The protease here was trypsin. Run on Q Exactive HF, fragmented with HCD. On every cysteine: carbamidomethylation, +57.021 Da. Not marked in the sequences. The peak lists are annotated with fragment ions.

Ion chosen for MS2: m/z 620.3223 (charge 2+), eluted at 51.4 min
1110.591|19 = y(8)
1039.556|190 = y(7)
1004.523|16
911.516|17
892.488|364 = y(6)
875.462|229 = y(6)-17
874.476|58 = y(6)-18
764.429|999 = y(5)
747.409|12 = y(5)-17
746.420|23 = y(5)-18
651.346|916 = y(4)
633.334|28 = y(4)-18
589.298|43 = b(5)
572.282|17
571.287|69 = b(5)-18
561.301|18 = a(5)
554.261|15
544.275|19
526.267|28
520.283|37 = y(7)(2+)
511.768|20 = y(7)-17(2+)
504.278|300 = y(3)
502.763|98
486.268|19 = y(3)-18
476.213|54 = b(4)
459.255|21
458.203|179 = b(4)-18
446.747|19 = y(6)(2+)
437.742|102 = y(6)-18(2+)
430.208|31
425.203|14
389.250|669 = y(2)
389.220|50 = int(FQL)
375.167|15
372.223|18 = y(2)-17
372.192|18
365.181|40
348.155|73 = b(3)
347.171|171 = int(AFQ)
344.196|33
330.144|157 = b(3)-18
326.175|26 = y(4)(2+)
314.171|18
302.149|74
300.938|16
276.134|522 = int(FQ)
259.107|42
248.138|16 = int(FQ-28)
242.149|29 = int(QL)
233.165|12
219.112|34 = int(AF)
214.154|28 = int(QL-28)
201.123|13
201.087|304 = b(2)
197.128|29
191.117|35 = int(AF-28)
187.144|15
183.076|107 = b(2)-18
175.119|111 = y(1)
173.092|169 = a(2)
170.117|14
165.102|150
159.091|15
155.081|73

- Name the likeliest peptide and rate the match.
  EAFQLFDK[+86.0368]R
Confidence: 0.90

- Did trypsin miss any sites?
  Missed cleavages: none.

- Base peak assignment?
  m/z 764.429 is identified as y(5), representing the last 5 residues (LFDKR), charge 1+.

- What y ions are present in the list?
  y1, y2, y3, y4, y5, y6, y7 and y8.

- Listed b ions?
  b2, b3, b4 and b5.